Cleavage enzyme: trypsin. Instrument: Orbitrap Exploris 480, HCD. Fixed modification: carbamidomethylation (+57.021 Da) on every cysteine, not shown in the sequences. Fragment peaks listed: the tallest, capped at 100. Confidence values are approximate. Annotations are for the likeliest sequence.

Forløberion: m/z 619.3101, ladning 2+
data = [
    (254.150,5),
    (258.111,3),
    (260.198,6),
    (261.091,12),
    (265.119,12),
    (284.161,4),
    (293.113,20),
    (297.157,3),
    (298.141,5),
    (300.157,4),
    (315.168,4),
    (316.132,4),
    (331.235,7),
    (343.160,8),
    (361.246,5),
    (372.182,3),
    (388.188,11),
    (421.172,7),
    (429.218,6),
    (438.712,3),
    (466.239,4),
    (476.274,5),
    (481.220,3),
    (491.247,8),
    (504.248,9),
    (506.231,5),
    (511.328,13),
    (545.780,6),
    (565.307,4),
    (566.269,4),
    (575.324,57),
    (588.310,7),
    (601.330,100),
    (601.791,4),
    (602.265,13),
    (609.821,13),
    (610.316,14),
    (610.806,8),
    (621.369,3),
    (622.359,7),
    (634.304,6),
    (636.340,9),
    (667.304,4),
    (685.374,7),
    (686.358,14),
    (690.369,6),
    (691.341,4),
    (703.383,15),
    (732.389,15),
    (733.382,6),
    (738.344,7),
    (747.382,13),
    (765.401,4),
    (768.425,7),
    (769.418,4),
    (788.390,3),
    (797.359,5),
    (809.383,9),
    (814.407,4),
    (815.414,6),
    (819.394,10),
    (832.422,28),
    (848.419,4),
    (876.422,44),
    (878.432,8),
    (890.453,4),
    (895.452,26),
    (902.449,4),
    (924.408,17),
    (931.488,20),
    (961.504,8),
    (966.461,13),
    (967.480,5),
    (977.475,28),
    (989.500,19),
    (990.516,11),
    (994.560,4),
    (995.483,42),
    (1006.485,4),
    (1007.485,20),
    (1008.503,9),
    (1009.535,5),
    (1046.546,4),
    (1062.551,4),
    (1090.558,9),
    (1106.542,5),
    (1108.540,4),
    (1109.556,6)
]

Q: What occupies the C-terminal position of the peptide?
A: Lysine, i.e. K.

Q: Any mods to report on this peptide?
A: Yes; oxidation on M7.

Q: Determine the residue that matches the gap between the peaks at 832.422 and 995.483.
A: For a gap of 163.061, the match is tyrosine (Y), with residue mass 163.063.

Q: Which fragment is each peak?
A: 260.198 is y2, 331.235 is y3, 575.324 is y5, 703.383 is y6, 832.422 is y7, 995.483 is y8, 511.328 is y5-CH4SO, 686.358 is y6-NH3, 768.425 is y7-CH4SO, 814.407 is y7-H2O, 931.488 is y8-CH4SO, 977.475 is y8-H2O, 1090.558 is y9-H2O, 545.780 is y9-H2O^2, 388.188 is b3-H2O, 316.132 is internal PM(+15.99)A, 421.172 is internal YEQ, 429.218 is internal PM(+15.99)AI

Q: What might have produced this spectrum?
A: {"EIYEQPM(+15.99)AIK": "99%"}

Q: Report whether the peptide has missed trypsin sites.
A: None present.

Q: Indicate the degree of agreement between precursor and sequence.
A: The calculated m/z equals 619.3103; accordingly, the error equals -0.3 ppm.

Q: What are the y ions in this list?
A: y2, y3, y5, y6, y7 and y8.

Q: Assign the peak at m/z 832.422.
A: At m/z 832.422 the ion is y7, which denotes the last 7 residues (EQPMAIK), charge 1+.